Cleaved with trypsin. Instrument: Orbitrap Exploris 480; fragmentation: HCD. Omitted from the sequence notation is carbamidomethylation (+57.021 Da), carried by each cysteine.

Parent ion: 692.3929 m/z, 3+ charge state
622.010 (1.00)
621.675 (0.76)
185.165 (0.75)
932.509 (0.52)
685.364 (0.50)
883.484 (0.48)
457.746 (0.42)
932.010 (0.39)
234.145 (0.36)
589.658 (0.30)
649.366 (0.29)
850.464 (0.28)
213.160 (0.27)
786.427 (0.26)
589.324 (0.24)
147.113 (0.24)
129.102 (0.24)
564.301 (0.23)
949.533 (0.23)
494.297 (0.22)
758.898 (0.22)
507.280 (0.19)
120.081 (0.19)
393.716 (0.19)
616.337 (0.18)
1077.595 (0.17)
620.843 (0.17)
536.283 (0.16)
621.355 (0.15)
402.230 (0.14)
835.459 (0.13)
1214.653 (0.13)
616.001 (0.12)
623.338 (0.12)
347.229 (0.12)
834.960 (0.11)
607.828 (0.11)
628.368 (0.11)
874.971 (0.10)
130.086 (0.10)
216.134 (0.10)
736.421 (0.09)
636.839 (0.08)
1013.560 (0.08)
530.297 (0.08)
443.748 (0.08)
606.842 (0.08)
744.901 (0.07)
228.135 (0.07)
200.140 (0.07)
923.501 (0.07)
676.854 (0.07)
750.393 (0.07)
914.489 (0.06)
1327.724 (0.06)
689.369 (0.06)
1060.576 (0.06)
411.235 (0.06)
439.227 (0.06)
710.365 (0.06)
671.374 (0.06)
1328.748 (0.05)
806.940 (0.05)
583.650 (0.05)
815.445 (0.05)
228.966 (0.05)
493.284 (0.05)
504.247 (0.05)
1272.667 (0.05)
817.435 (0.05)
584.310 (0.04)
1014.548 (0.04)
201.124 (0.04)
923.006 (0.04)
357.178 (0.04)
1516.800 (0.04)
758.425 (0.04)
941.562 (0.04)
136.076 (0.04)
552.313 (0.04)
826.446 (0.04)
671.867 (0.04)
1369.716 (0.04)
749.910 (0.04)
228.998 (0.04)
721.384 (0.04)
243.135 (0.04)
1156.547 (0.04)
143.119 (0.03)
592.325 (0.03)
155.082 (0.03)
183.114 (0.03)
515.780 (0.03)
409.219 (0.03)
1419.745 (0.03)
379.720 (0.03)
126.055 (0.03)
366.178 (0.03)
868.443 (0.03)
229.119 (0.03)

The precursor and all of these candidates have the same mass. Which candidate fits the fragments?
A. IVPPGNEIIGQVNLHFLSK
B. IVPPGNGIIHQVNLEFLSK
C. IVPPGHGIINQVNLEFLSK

Answer: B, IVPPGNGIIHQVNLEFLSK.

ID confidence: 99%
Annotation:
y1 147.113
y2 234.145
y3 347.229
y4 494.297
y5 623.338
y6 736.421
y7 850.464
y8 949.533
y9 1077.595
y10 1214.653
y10²⁺ 607.828
y15²⁺ 834.960
y16²⁺ 883.484
y16³⁺ 589.324
y17²⁺ 932.010
y17³⁺ 621.675
b2 213.160
y1-H2O 129.102
y1-NH3 130.086
y2-H2O 216.134
y8-NH3 932.509
y9-NH3 1060.576
y9-H2O²⁺ 530.297
y15-NH3²⁺ 826.446
y16-NH3²⁺ 874.971
y17-H2O²⁺ 923.006
y17-NH3²⁺ 923.501
a2 185.165
int(NLE) 357.178
int(PPGN) 366.178
int(PGNGI) 439.227
int(NLEF) 504.247
int(PPGNGI) 536.283
int(PGNGII) 552.313
imm(F) 120.081
y16³⁺ M+1 589.658
y17³⁺ M+1 622.010
y15²⁺ M+1 835.459